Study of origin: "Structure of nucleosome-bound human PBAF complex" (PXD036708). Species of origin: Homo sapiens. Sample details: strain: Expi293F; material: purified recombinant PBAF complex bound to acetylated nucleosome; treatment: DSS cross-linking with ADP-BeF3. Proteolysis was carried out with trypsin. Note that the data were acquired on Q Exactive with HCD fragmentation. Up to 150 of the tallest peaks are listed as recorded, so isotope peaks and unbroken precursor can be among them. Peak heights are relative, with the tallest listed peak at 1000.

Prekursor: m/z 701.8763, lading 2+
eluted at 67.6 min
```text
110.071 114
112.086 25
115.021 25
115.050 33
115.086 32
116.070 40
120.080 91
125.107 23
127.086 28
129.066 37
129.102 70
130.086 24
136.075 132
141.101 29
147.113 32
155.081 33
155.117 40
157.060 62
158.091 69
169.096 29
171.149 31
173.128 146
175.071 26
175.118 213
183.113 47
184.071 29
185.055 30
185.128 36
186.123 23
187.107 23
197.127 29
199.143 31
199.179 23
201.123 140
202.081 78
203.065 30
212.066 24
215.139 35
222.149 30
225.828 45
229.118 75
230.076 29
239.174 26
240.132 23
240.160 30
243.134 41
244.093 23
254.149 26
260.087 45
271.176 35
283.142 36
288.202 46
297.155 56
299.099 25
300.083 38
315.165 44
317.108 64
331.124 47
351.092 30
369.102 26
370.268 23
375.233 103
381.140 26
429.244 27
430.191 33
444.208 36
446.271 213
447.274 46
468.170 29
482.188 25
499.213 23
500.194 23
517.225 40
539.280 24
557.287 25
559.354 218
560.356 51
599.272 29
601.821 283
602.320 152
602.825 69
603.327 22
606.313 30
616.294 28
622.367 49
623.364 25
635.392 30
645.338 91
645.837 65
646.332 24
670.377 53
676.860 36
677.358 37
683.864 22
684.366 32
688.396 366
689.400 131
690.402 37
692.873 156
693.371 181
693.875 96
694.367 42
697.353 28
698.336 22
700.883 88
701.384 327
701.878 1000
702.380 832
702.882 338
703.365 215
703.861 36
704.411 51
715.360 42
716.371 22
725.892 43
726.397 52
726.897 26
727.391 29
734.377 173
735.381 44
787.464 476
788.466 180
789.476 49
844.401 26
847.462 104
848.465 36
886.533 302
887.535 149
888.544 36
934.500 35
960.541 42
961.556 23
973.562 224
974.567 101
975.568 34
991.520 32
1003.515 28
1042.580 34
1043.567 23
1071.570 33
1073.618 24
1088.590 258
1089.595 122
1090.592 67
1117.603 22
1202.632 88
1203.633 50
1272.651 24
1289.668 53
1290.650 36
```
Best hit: LSNN[+0.9840]SVVEIASLR, 0.99
Monoisotopic mass: 1401.7464 Da
Precursor error: -5.9 ppm
Cleavages seen: 12 of 12
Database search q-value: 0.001
From protein: Microspherule protein 1 (MCRS1, Q96EZ8)
Protein positions: 427-439
Observed mass: 1401.738 Da
Stretches of unproven order: none
Fragment matches:
112.086  immonium R-NH3
158.091  y1-NH3
169.096  internal SV-H2O
171.149  internal VV-CO
173.128  a2
175.071  internal N[+0.9840]S-CO
175.118  y1
183.113  b2-H2O
184.071  internal SN-H2O
185.055  internal N[+0.9840]S-H2O
185.128  internal IA
187.107  internal SV
199.143  internal VV
201.123  b2
202.081  internal SN
203.065  internal N[+0.9840]S
215.139  internal EI-CO
229.118  internal VE
230.076  internal NN[+0.9840]
243.134  internal EI
271.176  y2-NH3
288.202  y2
297.155  b3-H2O
299.099  internal SNN[+0.9840]-H2O
315.165  b3
317.108  internal SNN[+0.9840]
375.233  y3
429.244  y4-NH3
430.191  b4
446.271  y4
447.274  y4 isotope
499.213  b5-H2O
500.194  b5-NH3
517.225  b5
559.354  y5
560.356  y5 isotope
601.821  y11^2+
602.320  y11^2+ isotope
602.825  y11^2+ 2nd isotope
603.327  y11^2+ 3rd isotope
616.294  b6
645.338  y12^2+
645.837  y12^2+ isotope
688.396  y6
689.400  y6 isotope
690.402  y6 2nd isotope
692.873  precursor-H2O^2+
693.371  precursor-NH3^2+
693.875  precursor-NH3^2+ isotope
697.353  b7-H2O
698.336  b7-NH3
701.878  precursor^2+
702.380  precursor^2+ isotope
702.882  precursor^2+ 2nd isotope
715.360  b7
787.464  y7
788.466  y7 isotope
789.476  y7 2nd isotope
844.401  b8
886.533  y8
887.535  y8 isotope
888.544  y8 2nd isotope
973.562  y9
974.567  y9 isotope
975.568  y9 2nd isotope
1071.570  y10-NH3
1088.590  y10
1089.595  y10 isotope
1090.592  y10 2nd isotope
1202.632  y11
1203.633  y11 isotope
1289.668  y12